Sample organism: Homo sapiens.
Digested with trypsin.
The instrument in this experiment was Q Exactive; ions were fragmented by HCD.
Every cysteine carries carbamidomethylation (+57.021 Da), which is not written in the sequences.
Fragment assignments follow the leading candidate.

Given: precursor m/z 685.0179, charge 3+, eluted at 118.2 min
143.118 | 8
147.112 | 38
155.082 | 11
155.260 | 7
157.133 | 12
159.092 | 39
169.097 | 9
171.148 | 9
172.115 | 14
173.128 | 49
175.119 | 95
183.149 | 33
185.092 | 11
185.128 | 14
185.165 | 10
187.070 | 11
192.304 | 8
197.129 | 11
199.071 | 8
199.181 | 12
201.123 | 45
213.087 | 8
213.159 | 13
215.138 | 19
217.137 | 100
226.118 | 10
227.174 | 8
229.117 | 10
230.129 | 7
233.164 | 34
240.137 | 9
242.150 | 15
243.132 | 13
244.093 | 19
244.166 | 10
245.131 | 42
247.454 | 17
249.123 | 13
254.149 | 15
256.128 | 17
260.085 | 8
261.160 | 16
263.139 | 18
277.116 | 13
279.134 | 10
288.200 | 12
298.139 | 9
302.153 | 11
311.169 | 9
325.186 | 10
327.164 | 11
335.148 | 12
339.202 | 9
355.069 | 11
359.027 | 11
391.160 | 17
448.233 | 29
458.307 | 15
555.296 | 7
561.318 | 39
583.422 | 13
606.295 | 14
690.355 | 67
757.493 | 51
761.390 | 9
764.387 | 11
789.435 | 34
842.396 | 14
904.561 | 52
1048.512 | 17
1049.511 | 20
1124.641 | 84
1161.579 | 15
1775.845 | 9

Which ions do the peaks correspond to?
175.119 y1
233.164 a2
260.085 GSD internal
261.160 b2
335.148 y2
391.160 FNE internal
448.233 y3
561.318 y4
690.355 y5
764.387 b6
789.435 y6
1048.512 y9
1049.511 y9 isotope
1161.579 y10
1775.845 y15-NH3

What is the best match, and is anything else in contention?
#1 LFNEFIQLGSDVELICR (confidence 99%)

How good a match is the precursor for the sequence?
From the calculated m/z, 685.0189, an error of -1.5 ppm follows.

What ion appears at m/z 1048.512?
Peak at m/z 1048.512, assigned y9: the last 9 residues (GSDVELICR), charge 1+.

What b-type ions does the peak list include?
b2 and b6.